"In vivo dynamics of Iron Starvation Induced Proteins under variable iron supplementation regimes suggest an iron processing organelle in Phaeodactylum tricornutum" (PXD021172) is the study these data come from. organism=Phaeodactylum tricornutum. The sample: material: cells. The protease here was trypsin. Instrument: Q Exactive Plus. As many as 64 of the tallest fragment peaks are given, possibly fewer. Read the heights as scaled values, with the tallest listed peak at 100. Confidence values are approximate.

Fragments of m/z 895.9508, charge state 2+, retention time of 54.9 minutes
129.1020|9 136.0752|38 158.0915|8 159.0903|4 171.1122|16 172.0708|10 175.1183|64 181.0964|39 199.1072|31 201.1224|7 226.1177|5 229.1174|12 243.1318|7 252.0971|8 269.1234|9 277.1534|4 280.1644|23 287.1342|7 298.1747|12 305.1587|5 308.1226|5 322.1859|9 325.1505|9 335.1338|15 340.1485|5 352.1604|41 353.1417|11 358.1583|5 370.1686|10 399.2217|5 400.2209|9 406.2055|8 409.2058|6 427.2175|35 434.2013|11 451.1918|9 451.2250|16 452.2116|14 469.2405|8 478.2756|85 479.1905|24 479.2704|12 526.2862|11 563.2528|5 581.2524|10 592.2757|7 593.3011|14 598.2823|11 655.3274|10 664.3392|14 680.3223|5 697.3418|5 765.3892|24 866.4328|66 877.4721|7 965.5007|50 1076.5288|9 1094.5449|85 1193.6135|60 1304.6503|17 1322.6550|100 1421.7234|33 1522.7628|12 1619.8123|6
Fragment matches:
y1 +R: 175.1183
y2 +F: 322.1859
y4 +GV: 478.2756
y5 +D: 593.3011
y6 +A: 664.3392
y7 +T: 765.3892
y8 +T: 866.4328
y9 +V: 965.5007
y10 +E: 1094.5449
y11 +V: 1193.6135
y12 +E: 1322.6550
y13 +V: 1421.7234
y14 +T: 1522.7628
y15 +P: 1619.8123
b2 +GN: 172.0708
b3 +P: 269.1234
b4 +T: 370.1686
b5 +V: 469.2405
b6 +E: 598.2823
y1-NH3: 158.0915
y2-NH3: 305.1587
y10-H2O: 1076.5288
y12-H2O: 1304.6503
b3-NH3: 252.0971
b4-H2O: 352.1604
b4-NH3: 353.1417
b5-H2O: 451.2250
b5-NH3: 452.2116
b6-NH3: 581.2524
b7-NH3: 680.3223
int. PT-CO: 171.1122
int. PT-H2O: 181.0964
int. PT: 199.1072
int. TV: 201.1224
int. VE: 229.1174
int. PTV-H2O: 280.1644
int. PTV: 298.1747
int. EVE-H2O: 340.1485
int. EVE: 358.1583
int. PTVE: 427.2175
int. PTVEV: 526.2862
int. PTVEVE: 655.3274
ID: GNPTVEVEVTTADGVFR (prob. 99%)
Modifications: none
Chemical formula: C77H123N21O28
Mass error: +1.3 ppm
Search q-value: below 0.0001
From protein: phosphopyruvate hydratase (Q5WQL9)
Location: 2-18
Species: Phaeodactylum tricornutum
Precursor neutral mass: 1789.887 Da